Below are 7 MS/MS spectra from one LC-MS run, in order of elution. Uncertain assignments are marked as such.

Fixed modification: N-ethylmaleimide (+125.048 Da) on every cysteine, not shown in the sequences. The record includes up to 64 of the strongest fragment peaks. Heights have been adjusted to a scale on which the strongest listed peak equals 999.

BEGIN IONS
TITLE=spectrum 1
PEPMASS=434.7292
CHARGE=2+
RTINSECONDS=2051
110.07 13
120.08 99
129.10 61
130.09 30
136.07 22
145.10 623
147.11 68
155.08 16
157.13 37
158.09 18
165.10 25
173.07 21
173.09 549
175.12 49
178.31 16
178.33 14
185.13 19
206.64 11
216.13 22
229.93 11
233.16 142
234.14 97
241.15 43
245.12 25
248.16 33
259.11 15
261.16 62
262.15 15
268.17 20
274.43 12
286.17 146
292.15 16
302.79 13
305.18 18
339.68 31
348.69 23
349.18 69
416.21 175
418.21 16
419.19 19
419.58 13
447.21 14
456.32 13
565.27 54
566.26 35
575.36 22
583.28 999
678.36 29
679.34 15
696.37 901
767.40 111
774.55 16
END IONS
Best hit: TALFSSSR (confidence 95%)
Share of listed intensity explained: 84%
Bonds covered: 6 of 7
Precursor neutral mass: 867.444 Da
Residues the ladder does not order: F4-S5
Fragment assignments:
175.12,y1
262.15,y2
349.18,y3
583.28,y5
292.15,y5++
696.37,y6
348.69,y6++
767.40,y7
173.09,b2
286.17,b3
158.09,y1-NH3
245.12,y2-NH3
418.21,y4-H2O
419.19,y4-NH3
565.27,y5-H2O
566.26,y5-NH3
678.36,y6-H2O
679.34,y6-NH3
339.68,y6-H2O++
155.08,b2-H2O
268.17,b3-H2O
145.10,a2
157.13,internal AL-CO
185.13,internal AL
233.16,internal LF-CO
261.16,internal LF
120.08,imm F

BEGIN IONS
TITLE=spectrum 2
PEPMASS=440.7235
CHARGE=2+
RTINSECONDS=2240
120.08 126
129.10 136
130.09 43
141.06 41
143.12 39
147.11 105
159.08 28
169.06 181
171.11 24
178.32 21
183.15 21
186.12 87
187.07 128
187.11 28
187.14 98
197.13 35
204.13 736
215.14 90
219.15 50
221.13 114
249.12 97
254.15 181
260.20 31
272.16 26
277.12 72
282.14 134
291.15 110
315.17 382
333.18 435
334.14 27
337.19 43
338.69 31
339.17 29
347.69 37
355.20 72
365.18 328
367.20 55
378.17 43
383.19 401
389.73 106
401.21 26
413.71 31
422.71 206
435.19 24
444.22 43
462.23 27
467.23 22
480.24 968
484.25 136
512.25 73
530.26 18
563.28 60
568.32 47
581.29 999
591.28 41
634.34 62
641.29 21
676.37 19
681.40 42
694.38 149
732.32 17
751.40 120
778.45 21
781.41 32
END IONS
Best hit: EGLTFEGK (confidence 99%)
Share of listed intensity explained: 78%
Bonds covered: 7 of 7
Precursor neutral mass: 879.432 Da
Residues the ladder does not order: none
Fragment assignments:
147.11,y1
204.13,y2
333.18,y3
480.24,y4
581.29,y5
291.15,y5++
694.38,y6
347.69,y6++
751.40,y7
187.07,b2
129.10,y1-H2O
130.09,y1-NH3
186.12,y2-H2O
187.11,y2-NH3
315.17,y3-H2O
462.23,y4-H2O
563.28,y5-H2O
676.37,y6-H2O
338.69,y6-H2O++
367.20,y7-H2O++
169.06,b2-H2O
282.14,b3-H2O
383.19,b4-H2O
530.26,b5-H2O
159.08,a2
272.16,a3
143.12,internal GL-CO
171.11,internal GL
187.14,internal LT-CO
197.13,internal LT-H2O
215.14,internal LT
221.13,internal TF-CO
249.12,internal TF
277.12,internal FE
334.14,internal FEG
378.17,internal TFE
435.19,internal TFEG
120.08,imm F

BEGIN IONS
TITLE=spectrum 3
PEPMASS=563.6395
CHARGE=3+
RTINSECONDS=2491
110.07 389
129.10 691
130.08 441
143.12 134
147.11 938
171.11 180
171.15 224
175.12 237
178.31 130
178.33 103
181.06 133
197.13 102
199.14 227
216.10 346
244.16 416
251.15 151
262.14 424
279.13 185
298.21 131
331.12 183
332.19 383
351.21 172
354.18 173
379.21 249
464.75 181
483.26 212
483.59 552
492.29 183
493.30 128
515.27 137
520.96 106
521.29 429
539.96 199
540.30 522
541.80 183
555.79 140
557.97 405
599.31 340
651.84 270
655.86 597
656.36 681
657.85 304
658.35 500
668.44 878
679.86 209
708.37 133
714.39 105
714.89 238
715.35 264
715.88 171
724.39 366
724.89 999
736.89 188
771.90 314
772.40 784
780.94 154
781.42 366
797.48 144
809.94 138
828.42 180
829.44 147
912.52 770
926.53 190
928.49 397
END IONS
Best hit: unassigned
Precursor neutral mass: 1687.897 Da

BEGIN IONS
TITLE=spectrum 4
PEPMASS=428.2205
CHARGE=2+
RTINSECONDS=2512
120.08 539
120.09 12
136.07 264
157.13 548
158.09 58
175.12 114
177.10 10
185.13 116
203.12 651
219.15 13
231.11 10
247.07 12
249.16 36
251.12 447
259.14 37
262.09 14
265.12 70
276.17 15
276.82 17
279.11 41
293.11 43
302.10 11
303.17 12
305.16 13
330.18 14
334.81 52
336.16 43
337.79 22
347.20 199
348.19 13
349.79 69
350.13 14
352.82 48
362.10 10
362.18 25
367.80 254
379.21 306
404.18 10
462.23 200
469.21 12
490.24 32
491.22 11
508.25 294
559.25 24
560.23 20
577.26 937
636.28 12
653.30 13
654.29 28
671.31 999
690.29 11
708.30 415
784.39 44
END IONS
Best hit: ALYEGFR (confidence 90%)
Share of listed intensity explained: 50%
Bonds covered: 5 of 6
Precursor neutral mass: 854.426 Da
Residues the ladder does not order: G5-F6
Fragment assignments:
175.12,y1
379.21,y3
508.25,y4
671.31,y5
336.16,y5++
784.39,y6
185.13,b2
348.19,b3
158.09,y1-NH3
305.16,y2-NH3
362.18,y3-NH3
490.24,y4-H2O
491.22,y4-NH3
653.30,y5-H2O
654.29,y5-NH3
330.18,b3-H2O
157.13,a2
265.12,internal YE-CO
293.11,internal YE
350.13,internal YEG
120.08,imm F
136.07,imm Y

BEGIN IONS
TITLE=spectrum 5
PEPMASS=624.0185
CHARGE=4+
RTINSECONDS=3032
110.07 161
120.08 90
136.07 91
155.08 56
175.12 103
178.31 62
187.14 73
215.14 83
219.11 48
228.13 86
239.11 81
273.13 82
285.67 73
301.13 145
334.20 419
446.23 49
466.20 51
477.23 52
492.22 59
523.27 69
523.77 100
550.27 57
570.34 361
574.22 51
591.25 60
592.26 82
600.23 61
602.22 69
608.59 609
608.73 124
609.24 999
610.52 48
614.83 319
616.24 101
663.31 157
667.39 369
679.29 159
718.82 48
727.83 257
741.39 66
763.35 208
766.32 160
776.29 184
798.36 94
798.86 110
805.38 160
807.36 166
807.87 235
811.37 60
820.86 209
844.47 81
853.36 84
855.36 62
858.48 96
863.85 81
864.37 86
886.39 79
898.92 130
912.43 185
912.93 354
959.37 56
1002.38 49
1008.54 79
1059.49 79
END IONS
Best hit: ARDDCFLLHGSNADSSSDSQDK (confidence 90%)
Share of listed intensity explained: 19%
Bonds covered: 8 of 21
Precursor neutral mass: 2492.045 Da
Residues the ladder does not order: A1-L8, H9-N12, S19-K22
Fragment assignments:
477.23,y4
592.26,y5
679.29,y6
766.32,y7
853.36,y8
1059.49,b8
727.83,b12++
763.35,b13++
820.86,b14++
864.37,b15++
718.82,b12-H2O++
855.36,b15-H2O++
110.07,imm H
120.08,imm F

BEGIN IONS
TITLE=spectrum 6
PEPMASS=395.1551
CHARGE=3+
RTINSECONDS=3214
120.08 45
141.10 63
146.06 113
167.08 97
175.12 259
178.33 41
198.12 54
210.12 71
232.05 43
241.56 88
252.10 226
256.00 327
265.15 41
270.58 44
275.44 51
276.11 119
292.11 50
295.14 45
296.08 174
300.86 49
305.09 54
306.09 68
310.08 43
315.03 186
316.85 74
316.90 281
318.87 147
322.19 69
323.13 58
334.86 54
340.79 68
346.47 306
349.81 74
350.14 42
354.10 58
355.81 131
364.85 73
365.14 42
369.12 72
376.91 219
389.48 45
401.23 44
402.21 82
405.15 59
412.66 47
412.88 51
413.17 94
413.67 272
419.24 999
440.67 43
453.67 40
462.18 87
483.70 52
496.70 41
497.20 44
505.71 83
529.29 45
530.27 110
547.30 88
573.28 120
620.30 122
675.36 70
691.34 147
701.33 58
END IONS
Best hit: no confident match
Precursor neutral mass: 1182.443 Da

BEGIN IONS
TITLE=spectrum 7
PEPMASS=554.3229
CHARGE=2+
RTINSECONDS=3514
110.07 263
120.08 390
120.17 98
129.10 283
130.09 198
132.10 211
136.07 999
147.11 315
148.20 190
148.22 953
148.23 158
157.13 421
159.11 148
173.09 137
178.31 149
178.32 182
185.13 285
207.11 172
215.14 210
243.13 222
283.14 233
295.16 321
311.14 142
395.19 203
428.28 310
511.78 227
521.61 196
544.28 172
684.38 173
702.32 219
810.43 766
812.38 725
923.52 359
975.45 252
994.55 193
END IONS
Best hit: none found
Precursor neutral mass: 1106.631 Da

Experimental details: Organisms in this study: Yarrowia lipolytica and Rhodotorula toruloides. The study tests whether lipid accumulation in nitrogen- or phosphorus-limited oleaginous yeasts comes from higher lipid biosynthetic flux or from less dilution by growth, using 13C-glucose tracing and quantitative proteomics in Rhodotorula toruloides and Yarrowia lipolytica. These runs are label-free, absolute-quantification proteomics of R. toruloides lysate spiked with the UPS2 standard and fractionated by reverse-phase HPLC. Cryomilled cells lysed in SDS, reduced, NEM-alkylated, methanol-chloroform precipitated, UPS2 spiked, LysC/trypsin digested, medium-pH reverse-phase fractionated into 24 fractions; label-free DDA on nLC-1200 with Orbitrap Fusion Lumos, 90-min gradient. Experimental condition: strain: IFO0880; material: cells; method: label-free data-dependent acquisition, Orbitrap Fusion Lumos. The protein sample was treated with trypsin for digestion. Fragmentation mode: HCD.